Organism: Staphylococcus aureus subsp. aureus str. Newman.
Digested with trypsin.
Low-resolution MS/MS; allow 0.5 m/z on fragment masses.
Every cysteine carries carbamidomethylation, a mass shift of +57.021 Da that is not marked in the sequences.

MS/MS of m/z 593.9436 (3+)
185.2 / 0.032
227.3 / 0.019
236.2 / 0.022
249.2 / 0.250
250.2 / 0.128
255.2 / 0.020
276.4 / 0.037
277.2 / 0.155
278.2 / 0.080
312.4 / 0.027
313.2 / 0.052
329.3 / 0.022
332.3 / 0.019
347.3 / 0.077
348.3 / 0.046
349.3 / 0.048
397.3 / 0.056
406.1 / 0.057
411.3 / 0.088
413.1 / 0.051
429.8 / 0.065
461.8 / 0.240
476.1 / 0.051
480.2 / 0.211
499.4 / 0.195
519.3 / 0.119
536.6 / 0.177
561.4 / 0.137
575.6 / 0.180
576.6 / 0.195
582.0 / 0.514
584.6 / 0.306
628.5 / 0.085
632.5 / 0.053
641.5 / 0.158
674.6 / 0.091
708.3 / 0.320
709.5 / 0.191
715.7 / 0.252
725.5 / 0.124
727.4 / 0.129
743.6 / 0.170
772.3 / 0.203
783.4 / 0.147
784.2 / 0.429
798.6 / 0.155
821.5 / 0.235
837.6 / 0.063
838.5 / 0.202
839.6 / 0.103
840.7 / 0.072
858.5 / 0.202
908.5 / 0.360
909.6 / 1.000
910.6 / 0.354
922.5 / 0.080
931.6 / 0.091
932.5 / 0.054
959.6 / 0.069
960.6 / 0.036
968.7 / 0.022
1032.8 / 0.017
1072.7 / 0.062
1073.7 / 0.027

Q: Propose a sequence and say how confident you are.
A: AAHLEGELTDDEWQR(+10) - 0.99

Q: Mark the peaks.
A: 185.2 [y1]; 313.2 [y2]; 499.4 [y3]; 628.5 [y4]; 743.6 [y5]; 858.5 [y6]; 429.8 [y6^2]; 959.6 [y7]; 480.2 [y7^2]; 1072.7 [y8]; 708.3 [b7]; 821.5 [b8]; 411.3 [b8^2]; 922.5 [b9]; 461.8 [b9^2]; 519.3 [b10^2]; 641.5 [b12^2]; 798.6 [b14^2]; 561.4 [b6-H2O]; 632.5 [b12-H2O^2]; 725.5 [y5-H2O or b13-H2O^2]; 709.5 [b7 13C]; 960.6 [y7 13C]; 1073.7 [y8 13C]

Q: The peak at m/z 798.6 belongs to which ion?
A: m/z 798.6 corresponds to b14^2, i.e. the first 14 residues (AAHLEGELTDDEWQ), charge 2+.

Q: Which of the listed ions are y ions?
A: y1, y2, y3, y4, y5, y6, y7 and y8.